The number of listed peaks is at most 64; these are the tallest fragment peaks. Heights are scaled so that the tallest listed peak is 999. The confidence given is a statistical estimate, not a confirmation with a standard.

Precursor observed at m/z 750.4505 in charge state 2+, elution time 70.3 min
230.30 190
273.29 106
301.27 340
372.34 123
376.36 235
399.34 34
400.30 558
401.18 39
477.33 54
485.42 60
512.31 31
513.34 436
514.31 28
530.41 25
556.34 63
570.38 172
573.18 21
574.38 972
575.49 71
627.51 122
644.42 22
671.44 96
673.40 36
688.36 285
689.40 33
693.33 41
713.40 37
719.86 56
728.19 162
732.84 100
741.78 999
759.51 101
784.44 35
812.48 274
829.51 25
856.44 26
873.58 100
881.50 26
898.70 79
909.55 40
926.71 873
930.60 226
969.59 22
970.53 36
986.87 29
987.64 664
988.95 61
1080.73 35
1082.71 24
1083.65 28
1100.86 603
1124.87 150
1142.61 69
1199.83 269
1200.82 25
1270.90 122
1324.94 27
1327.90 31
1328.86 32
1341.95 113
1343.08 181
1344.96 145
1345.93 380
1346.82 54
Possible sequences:
1. [+229.1629]-AVLGGNANPTK[+229.1629] 99%
Molecular formula: C60[13C]8H116N16[15N]2O19
Monoisotopic mass: 1498.8873 Da
Mass error: -0.6 ppm
Matched intensity: 80%
Species: Paratrimastix pyriformis
Peptide ends: one end was not made by the enzyme
Order not fixed by the main ion series: none
What each peak is:
376.36,y1
477.33,y2
574.38,y3
688.36,y4
759.51,y5
873.58,y6
930.60,y7
987.64,y8
1100.86,y9
1199.83,y10
301.27,b1
400.30,b2
513.34,b3
570.38,b4
627.51,b5
812.48,b7
926.71,b8
1124.87,b10
556.34,y3-H2O
671.44,y4-NH3
856.44,y6-NH3
969.59,y8-H2O
970.53,y8-NH3
1082.71,y9-H2O
1083.65,y9-NH3
909.55,b8-NH3
273.29,a1
372.34,a2
485.42,a3
898.70,a8
741.78,precursor-H2O 2+
401.18,b2 isotope
514.31,b3 isotope
575.49,y3 isotope
689.40,y4 isotope
1200.82,y10 isotope

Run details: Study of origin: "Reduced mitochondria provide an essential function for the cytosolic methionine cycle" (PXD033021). Organism: Paratrimastix pyriformis. Enzymatic digestion was performed using trypsin. Acquisition details: instrument Orbitrap Fusion, fragmentation CID. Fragments were measured at unit resolution, so match them within 0.5 m/z.